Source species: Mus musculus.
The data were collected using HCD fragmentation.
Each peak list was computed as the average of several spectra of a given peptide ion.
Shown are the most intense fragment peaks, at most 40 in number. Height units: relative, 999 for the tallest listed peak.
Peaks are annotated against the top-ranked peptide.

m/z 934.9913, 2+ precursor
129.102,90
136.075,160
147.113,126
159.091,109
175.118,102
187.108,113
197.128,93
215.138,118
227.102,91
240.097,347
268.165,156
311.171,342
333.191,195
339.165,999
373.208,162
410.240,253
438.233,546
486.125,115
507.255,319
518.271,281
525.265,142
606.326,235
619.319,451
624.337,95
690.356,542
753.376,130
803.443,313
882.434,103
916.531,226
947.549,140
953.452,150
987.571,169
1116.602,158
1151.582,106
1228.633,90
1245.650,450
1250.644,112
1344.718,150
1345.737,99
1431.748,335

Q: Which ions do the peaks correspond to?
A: 129.102 = y1-H2O, 147.113 = y1, 159.091 = W immonium, 187.108 = VS internal, 240.097 = b2, 311.171 = a3, 333.191 = y2, 339.165 = b3, 410.240 = a4, 438.233 = b4, 507.255 = b5-H2O, 518.271 = y4, 525.265 = b5, 606.326 = b6-H2O, 619.319 = y5, 624.337 = b6, 690.356 = y6, 753.376 = b7, 803.443 = y7, 916.531 = y8, 953.452 = b9, 1116.602 = y10, 1245.650 = y11, 1344.718 = y12, 1345.737 = y12 13C, 1431.748 = y13

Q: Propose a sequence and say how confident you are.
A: Q[Gln->pyro-Glu]QVVSVEEALLATGQWK
Match confidence: 0.99
Lower-ranked matches: none in contention

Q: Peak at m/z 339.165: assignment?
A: That's b3 at m/z 339.165, in other words the first 3 residues (QQV), charge 1+.

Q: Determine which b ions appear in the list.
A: b2, b3, b4, b5, b6, b7 and b9.